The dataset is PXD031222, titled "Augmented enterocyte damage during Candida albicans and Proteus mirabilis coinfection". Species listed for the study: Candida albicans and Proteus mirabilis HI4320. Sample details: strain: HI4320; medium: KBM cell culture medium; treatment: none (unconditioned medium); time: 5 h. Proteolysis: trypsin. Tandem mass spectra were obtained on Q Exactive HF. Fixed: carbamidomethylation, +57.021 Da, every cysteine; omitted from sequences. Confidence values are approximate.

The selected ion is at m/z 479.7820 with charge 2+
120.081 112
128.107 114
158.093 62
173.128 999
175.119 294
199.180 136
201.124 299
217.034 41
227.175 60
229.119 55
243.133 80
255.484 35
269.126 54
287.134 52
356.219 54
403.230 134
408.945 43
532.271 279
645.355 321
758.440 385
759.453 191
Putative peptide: SILLEVER, firm, 99%
PTMs: none
Monoisotopic mass: 957.5495 Da
Precursor error: -0.1 ppm
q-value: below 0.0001
Protein: Hydrogenase-4 component G (hyfG, B4EXC1)
Position in protein: 281-288
Labelled peaks: 173.128 (a2); 758.440 (y6); 645.355 (y5); 201.124 (b2); 175.119 (y1); 532.271 (y4); 199.180 (internal IL-28); 403.230 (y3); 243.133 (internal LE); 158.093 (y1-17); 227.175 (internal IL); 229.119 (internal EV); 356.219 (internal LLE); 287.134 (y2-17)